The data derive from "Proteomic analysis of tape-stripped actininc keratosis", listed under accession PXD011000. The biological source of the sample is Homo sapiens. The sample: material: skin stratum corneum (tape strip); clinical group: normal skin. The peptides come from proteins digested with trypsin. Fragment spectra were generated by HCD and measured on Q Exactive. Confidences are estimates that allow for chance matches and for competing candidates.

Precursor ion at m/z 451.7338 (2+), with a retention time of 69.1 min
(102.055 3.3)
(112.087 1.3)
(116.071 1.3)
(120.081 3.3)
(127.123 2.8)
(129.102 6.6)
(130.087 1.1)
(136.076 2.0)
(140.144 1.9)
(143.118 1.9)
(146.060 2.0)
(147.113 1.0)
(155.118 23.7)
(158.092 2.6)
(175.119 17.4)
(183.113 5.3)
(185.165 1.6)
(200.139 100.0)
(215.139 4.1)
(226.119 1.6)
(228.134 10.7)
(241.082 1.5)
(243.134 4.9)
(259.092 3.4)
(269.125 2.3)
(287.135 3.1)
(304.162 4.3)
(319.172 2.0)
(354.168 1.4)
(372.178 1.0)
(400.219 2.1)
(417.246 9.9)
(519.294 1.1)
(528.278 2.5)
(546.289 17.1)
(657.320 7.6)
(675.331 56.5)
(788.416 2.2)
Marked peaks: 175.119 -> y1, 304.162 -> y2, 417.246 -> y3, 546.289 -> y4, 675.331 -> y5, 788.416 -> y6, 228.134 -> b2, 158.092 -> y1-NH3, 287.135 -> y2-NH3, 400.219 -> y3-NH3, 528.278 -> y4-H2O, 657.320 -> y5-H2O, 200.139 -> a2, 215.139 -> internal LE-CO, 241.082 -> internal EE-H2O, 243.134 -> internal LE, 259.092 -> internal EE, 354.168 -> internal LEE-H2O, 372.178 -> internal LEE, 102.055 -> immonium E, 112.087 -> immonium R-NH3
Assignment: (+57.02)-GLEELER
Match confidence: 85%
Also possible: -
Formula: C37H63N11O15 | Calculated mass: 901.4505 Da | Precursor mass error: +2.8 ppm | Matched intensity: 81% | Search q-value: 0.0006 | Taxon: Homo sapiens | Measured neutral mass: 901.453 Da | Order taken from the database: none